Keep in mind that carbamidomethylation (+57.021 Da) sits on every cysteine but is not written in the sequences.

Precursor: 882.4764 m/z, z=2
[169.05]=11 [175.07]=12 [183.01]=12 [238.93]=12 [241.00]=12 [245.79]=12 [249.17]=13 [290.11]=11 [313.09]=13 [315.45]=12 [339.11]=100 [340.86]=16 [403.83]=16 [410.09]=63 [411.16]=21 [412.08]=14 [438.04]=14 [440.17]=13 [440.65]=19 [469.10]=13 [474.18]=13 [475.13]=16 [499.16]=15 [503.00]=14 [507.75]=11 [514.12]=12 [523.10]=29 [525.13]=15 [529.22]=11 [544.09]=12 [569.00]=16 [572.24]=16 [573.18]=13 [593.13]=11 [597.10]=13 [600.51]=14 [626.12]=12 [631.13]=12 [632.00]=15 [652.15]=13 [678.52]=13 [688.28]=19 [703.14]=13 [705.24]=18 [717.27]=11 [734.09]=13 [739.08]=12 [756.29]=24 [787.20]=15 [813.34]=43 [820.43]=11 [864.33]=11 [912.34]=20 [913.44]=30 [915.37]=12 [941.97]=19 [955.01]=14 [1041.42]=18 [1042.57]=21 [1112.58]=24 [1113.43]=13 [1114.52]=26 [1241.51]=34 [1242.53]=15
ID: [-17.0265]-QVQALEAEVGAILFHR
Estimated probability: 99%
Chemical formula: C80H126N22O23
Precursor mass error: +0.9 ppm
Cleavages seen: 10 of 15
Protein match: Transcriptional regulator, LysR family (Tery_4333, Q10WP9)
Residues: 35-50
Order taken from the database: Q1-Q3, A11-I12, L13-H15
Explained peaks:
mz,ion
175.07,y(1)
572.24,y(4)
756.29,y(6)
813.34,y(7)
912.34,y(8)
1041.42,y(9)
1112.58,y(10)
1241.51,y(11)
339.11,b(3)
410.09,b(4)
523.10,b(5)
652.15,b(6)
705.24,b(7)-H2O
183.01,a(2)
411.16,b(4)+i
1113.43,y(10)+i
1242.53,y(11)+i

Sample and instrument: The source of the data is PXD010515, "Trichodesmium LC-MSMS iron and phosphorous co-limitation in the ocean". The sample comes from Trichodesmium erythraeum IMS101. The proteins had been digested by trypsin. Mass spectrometer: Orbitrap Fusion. Expect fragment mass errors of up to 0.5 m/z.